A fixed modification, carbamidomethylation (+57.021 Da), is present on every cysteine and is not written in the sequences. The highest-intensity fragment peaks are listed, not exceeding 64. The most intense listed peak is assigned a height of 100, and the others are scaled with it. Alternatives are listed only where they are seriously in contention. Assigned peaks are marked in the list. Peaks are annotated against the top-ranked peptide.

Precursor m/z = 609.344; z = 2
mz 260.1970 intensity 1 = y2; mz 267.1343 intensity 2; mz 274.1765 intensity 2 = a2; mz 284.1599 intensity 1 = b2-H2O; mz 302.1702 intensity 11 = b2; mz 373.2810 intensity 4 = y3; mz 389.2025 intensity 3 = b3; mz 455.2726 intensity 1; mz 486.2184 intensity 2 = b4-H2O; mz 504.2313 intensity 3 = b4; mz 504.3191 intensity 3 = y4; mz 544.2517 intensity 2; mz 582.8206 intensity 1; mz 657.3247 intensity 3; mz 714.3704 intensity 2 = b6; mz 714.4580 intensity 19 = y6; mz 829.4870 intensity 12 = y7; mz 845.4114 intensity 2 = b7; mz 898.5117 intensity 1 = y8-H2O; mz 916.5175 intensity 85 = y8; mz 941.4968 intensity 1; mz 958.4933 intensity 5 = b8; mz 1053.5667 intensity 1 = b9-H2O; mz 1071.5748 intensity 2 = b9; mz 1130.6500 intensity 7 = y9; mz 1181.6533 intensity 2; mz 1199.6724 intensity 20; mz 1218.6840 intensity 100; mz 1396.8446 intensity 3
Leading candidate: SK[hydroxyisobutyryl]SDPIMLLK - high, 90%
Elemental formula: C54H96N12O17S
Bonds covered: 8 of 9
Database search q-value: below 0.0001
Protein's organism: Mus musculus
Precursor neutral mass: 1216.673 Da
Order not shown by the fragments: P5-I6

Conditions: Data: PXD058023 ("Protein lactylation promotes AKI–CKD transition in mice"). The sample originates from Mus musculus. The sample: material: kidney. Digested with trypsin. Tandem mass spectra were obtained on timsTOF Pro. Multiply charged fragments may be listed at their singly charged m/z, since the data were charge-deconvoluted.